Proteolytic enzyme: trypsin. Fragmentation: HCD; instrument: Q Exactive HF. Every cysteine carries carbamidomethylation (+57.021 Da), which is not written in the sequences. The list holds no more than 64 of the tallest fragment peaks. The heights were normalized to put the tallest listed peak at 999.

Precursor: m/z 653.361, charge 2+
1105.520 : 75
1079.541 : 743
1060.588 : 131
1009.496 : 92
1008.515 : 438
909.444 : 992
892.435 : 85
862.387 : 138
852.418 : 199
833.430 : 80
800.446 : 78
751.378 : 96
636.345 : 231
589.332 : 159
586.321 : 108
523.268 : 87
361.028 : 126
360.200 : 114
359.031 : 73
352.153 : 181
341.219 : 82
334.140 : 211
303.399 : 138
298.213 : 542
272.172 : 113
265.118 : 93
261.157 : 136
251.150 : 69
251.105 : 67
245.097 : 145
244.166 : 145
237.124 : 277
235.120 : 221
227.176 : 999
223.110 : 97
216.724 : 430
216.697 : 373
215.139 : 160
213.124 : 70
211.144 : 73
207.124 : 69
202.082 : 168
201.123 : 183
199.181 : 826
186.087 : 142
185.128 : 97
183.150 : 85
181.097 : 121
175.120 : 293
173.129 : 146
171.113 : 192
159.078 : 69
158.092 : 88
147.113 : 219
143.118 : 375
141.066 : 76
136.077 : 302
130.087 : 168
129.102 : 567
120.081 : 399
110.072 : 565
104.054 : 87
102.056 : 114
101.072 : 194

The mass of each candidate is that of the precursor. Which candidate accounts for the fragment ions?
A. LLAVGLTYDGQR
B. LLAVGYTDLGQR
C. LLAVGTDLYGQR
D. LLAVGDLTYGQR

Answer C: LLAVGTDLYGQR. Matched b and y ions by option: 8 for A, 9 for B, 11 for C and 9 for D.

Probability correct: 0.99
Matched peaks: 175.12 y1 | 360.20 y3 | 523.27 y4 | 636.35 y5 | 751.38 y6 | 852.42 y7 | 909.44 y8 | 1008.52 y9 | 1079.54 y10 | 227.18 b2 | 298.21 b3 | 158.09 y1-NH3 | 199.18 a2 | 141.07 internal GT-H2O | 143.12 internal AV-CO | 159.08 internal GT | 171.11 internal AV | 185.13 internal LA | 186.09 internal GQ | 341.22 internal LAVG | 101.07 immonium Q | 136.08 immonium Y